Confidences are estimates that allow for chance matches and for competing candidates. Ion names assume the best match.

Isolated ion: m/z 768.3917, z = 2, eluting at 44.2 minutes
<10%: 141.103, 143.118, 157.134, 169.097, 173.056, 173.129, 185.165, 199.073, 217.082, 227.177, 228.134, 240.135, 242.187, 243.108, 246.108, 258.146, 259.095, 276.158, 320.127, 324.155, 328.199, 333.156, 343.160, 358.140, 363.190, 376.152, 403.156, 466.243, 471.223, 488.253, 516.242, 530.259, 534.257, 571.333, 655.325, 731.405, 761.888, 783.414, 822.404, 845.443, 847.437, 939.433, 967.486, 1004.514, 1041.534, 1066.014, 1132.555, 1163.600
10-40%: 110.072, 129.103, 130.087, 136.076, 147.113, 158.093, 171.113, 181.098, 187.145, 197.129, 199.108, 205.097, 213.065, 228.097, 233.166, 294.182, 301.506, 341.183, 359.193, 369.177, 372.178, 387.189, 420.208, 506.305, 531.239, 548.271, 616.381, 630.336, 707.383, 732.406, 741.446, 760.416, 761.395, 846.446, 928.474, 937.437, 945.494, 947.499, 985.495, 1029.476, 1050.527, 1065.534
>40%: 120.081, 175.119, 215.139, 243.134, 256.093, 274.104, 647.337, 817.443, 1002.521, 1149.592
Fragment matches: 120.081 -> imm F, 129.103 -> y1-H2O+, 130.087 -> y1-NH3+, 143.118 -> internal-GI-CO, 147.113 -> y1+, 171.113 -> internal-GI, 173.056 -> b2+, 187.145 -> internal-TL-CO, 197.129 -> internal-TL-H2O, 199.073 -> internal-DT-H2O, 205.097 -> internal-FG, 215.139 -> internal-TL, 217.082 -> internal-DT, 228.134 -> internal-VQ, 243.108 -> internal-GQG, 246.108 -> a3+, 256.093 -> b3-H2O+, 258.146 -> y2-H2O+, 274.104 -> b3+, 276.158 -> y2+, 333.156 -> internal-FGQ, 359.193 -> a4+, 363.190 -> y3+, 369.177 -> b4-H2O+, 387.189 -> b4+, 420.208 -> y4+, 516.242 -> b5-H2O+, 530.259 -> y5-H2O+, 531.239 -> y5-NH3+, 534.257 -> b5+, 548.271 -> y5+, 647.337 -> y6+, 760.416 -> y7+, 817.443 -> y8+, 928.474 -> y9-NH3+, 945.494 -> y9+, 985.495 -> y10-NH3+, 1002.521 -> y10+, 1132.555 -> y11-NH3+, 1149.592 -> y11+
Leading candidate: GDTLFGQGIVQGSEK
Assignment confidence: secure
Not ruled out: none found
Calculated monoisotopic mass: 1534.7627 Da
Explained intensity: 55%
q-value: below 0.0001
Precursor neutral mass: 1534.769 Da
Stretches of unproven order: G1-D2

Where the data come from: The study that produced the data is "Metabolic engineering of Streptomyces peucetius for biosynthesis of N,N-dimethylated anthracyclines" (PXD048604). The specimen is from Streptomyces peucetius subsp. caesius. Proteolytic enzyme: trypsin. The instrument in this experiment was Q Exactive HF; ions were fragmented by HCD.